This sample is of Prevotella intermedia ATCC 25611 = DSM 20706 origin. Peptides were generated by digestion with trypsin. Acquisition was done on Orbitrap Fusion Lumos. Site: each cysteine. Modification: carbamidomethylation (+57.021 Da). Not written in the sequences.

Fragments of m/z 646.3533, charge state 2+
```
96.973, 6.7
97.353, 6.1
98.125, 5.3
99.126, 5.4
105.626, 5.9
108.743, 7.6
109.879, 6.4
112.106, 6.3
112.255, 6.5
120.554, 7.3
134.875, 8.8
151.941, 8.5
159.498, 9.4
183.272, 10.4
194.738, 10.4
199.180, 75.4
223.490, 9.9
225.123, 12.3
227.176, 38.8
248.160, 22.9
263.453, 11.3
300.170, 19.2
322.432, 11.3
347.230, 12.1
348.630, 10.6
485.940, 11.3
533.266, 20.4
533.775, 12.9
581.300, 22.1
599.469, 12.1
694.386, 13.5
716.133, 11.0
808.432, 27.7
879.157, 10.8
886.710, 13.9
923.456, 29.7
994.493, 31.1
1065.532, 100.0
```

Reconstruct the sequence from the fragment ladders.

The precursor's neutral mass is 1290.692 Da, given m/z 646.3533 and charge 2+.

y series, read from the C-terminus, starting from water plus a proton (19.018):
y? 581.300: +562.282 = a gap, not read here
y? 694.386: +113.086 = L/I
y? 808.432: +114.046 = N
y? 923.456: +115.024 = D
y? 994.493: +71.037 = A
y? 1065.532: +71.039 = A
From: last y ion; to: whole peptide (MH+); difference: 226.17 = possibly L/I + L/I

Reading, N- to C-terminus: {226.17}AADNL{562.282} (unresolved stretches are given as masses). Mass does not tell L from I, so L stands for either.

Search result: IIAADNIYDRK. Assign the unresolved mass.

226.17 Da is II, whose residues add up to 226.168.
562.282 Da is YDRK, whose residues add up to 562.286.
Its calculated mass is 1290.693 Da, and the precursor gives 1290.692.

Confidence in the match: 99%
Annotated peaks:
| m/z | ion |
|---|---|
| 1065.532 | y9 |
| 199.180 | a2 |
| 227.176 | b2 |
| 994.493 | y8 |
| 923.456 | y7 |
| 808.432 | y6 |
| 581.300 | y4 |
| 533.266 | y9²⁺ |
| 694.386 | y5 |